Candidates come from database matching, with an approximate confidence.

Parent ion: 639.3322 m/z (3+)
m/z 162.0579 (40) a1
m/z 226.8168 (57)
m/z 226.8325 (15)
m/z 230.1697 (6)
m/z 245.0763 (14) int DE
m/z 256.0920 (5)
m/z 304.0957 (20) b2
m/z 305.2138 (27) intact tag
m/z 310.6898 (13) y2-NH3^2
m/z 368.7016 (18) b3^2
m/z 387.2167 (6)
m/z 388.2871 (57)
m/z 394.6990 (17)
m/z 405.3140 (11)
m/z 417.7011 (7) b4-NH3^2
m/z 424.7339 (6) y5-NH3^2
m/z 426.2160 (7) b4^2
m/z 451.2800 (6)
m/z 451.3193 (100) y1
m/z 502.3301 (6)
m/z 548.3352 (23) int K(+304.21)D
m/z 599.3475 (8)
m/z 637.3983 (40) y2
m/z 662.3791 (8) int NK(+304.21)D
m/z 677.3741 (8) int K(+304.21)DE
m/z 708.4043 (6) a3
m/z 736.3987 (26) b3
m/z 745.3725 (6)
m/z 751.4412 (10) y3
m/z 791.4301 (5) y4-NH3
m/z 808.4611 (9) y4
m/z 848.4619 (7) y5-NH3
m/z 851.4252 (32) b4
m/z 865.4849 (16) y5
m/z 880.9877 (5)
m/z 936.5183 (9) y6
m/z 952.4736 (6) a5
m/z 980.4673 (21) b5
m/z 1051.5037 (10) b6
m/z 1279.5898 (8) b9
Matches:
  (+42.01)-M(+15.99)NK(+304.21)DEAGGNWK(+304.21) (near certain)
Modified residues: acetylation on the N-terminus, oxidation on M1, a TMTpro tag on K3 and a TMTpro tag on K11
Calculated mass: 1914.9755 Da
Error: -0.4 ppm
Explained intensity: 71%
Precursor neutral mass: 1914.975 Da

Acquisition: Peptides were generated by digestion with trypsin. The spectra were recorded on Orbitrap Fusion Lumos.